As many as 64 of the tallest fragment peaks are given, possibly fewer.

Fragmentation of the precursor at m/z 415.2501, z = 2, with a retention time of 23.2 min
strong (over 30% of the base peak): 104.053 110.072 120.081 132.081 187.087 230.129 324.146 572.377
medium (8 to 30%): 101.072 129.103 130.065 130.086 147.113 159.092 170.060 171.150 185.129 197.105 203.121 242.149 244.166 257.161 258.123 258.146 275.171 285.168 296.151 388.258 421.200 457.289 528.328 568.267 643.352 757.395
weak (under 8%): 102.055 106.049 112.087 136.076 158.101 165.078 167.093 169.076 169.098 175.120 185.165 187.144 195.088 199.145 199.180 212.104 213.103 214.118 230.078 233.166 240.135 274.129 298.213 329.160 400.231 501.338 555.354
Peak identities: 147.113 -> y1 +K | 275.171 -> y2 +Q | 388.258 -> y3 +L | 501.338 -> y4 +L | 572.377 -> y5 +A | 258.123 -> b2 +AW | 329.160 -> b3 +A | 129.103 -> y1-H2O | 130.086 -> y1-NH3 | 257.161 -> y2-H2O | 258.146 -> y2-NH3 | 555.354 -> y5-NH3 | 230.129 -> a2 | 298.213 -> internal-ALL | 101.072 -> imm(Q) | 159.092 -> imm(W)
Rank 1: AWALLQK [almost certain, 99%]
Modifications: none
Matched intensity: 26%
Bond coverage: 5 of 6
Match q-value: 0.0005
Protein's organism: Homo sapiens
Stretches of unproven order: A1-W2

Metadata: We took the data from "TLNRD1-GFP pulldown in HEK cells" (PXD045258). The sample under study is from Homo sapiens. Sample conditions: strain: HEK293T; material: cell lysate; genotype: transient expression of GFP; treatment: GFP bait (control); medium: DMEM with 10% fetal bovine serum; extract: GFP-Trap pulldown. The proteins were cleaved with trypsin. Note that the data were acquired on Orbitrap Fusion Lumos with HCD fragmentation.